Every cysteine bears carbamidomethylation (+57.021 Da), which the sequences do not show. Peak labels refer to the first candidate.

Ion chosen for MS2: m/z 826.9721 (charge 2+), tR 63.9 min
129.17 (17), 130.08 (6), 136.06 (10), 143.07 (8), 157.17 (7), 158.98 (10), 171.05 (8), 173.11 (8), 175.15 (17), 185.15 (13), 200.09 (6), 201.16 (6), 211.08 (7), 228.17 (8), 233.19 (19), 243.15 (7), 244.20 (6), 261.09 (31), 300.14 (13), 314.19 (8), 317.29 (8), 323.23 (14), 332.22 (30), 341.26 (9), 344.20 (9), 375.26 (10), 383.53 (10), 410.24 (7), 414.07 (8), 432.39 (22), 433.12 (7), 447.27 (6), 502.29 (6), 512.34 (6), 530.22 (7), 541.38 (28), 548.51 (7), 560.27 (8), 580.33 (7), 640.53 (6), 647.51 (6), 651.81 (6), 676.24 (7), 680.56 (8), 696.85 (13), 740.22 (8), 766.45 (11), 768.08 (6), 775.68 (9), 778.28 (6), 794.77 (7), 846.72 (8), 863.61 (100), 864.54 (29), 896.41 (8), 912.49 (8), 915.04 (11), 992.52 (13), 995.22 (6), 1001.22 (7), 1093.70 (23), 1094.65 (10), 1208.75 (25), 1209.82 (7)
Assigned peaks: y1 +R (175.15), y5 (541.38), y7 +PK (766.45), y8 +P (863.61), y8^2 (432.39), y9 +E (992.52), y10 +T (1093.70), y11 +D (1208.75), y13^2 +AL (696.85), b2 +LF (261.09), b3 +A (332.22), b5 +LD (560.27), y1-H2O (157.17), b2-H2O (243.15), b3-H2O (314.19), a2 (233.19), y8+i (864.54)
Match: LFALDTEPPKPGLVR 0.99
Modified residues: none
Elemental formula: C77H125N19O21
Monoisotopic mass: 1651.9297 Da
Share of listed intensity explained: 51%
Bonds covered: 9 of 14
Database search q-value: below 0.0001
From protein: Allophanate hydrolase (atzF, A0QUF4)
Protein positions: 466-480
Neutral mass: 1651.930 Da
Order taken from the database: L1-F2, P9-K10, P11-V14

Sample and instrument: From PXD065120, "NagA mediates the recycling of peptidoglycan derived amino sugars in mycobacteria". Sample from Mycolicibacterium smegmatis. Conditions of this sample: material: whole cells; medium: Middlebrook 7H9; time: mid-exponential phase (OD600 0.8); genotype: wild type. The peptides come from proteins digested with trypsin. Acquisition was done on Orbitrap Fusion. Fragment m/z values are accurate only to about 0.5.